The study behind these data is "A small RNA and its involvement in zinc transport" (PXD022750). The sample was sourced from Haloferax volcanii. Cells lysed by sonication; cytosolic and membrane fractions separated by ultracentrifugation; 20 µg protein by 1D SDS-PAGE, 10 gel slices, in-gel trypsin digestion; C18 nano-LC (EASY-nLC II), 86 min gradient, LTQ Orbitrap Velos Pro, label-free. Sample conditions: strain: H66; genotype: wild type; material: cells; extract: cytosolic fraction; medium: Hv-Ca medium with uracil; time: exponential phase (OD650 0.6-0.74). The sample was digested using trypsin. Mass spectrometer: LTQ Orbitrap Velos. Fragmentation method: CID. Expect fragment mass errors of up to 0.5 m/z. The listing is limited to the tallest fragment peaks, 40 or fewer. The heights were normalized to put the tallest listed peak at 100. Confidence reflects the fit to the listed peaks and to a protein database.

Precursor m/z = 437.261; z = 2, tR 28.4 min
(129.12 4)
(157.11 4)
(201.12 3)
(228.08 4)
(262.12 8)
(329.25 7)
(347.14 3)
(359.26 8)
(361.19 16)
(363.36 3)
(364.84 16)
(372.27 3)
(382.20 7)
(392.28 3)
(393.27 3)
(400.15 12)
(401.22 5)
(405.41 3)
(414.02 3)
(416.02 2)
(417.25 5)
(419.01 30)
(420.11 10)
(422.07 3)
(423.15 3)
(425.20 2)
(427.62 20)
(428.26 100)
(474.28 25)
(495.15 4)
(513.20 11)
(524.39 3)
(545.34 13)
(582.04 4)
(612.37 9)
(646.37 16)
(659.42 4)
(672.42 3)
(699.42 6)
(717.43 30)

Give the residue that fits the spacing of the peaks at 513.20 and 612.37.
The residue matching the gap of 99.17 is valine (V), residue mass 99.07.

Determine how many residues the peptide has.
It has 9 residues.

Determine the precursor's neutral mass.
872.507 Da [(m/z − 1.00728) × 2].

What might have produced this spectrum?
GVATALVSR
ID confidence: 0.99

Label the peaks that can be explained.
129.12 is a2, 228.08 is b3, 262.12 is y2, 329.25 is b4, 359.26 is y7^2+, 361.19 is y3, 382.20 is b5-H2O, 400.15 is b5, 428.26 is precursor-H2O^2+, 474.28 is y4, 513.20 is b6, 545.34 is y5, 612.37 is b7, 646.37 is y6, 717.43 is y7

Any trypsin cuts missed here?
None present.